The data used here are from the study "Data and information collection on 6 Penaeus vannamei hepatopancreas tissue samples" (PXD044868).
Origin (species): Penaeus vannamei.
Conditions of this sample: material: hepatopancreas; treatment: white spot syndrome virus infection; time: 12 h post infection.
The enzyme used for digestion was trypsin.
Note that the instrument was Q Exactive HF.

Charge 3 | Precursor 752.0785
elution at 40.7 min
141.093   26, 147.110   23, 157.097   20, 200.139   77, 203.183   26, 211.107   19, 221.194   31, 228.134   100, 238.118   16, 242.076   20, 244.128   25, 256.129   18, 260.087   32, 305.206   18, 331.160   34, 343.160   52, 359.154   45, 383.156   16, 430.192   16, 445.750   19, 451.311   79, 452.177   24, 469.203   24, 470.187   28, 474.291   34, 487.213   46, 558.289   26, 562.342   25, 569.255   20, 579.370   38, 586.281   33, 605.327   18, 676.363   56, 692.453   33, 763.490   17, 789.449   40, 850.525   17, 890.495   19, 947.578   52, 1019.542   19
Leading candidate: [iTRAQ8plex]-GWGALTEGGSSPSALQK[iTRAQ8plex]
ID confidence: firm
Lower-ranked matches: none
Modified residues: an iTRAQ 8-plex tag on the N-terminus and an iTRAQ 8-plex tag on K17
Error: -3.5 ppm
Bonds covered: 11 of 16
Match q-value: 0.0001
Neutral mass: 2253.214 Da
Cleavage: one end was not made by the enzyme
Residues whose order the peaks leave open: G1-G3, G8-S11
Identified fragments: 451.311 y1 +K[iTRAQ8plex]; 579.370 y2 +Q; 692.453 y3 +L; 763.490 y4 +A; 850.525 y5 +S; 947.578 y6 +P; 474.291 y6²⁺; 605.327 b3 +[iTRAQ8plex]-GWG; 676.363 b4 +A; 789.449 b5 +L; 890.495 b6 +T; 1019.542 b7 +E; 562.342 y2-NH3; 238.118 int(PSA-H2O); 256.129 int(PSA); 343.160 int(SPSA); 359.154 int(SSPS)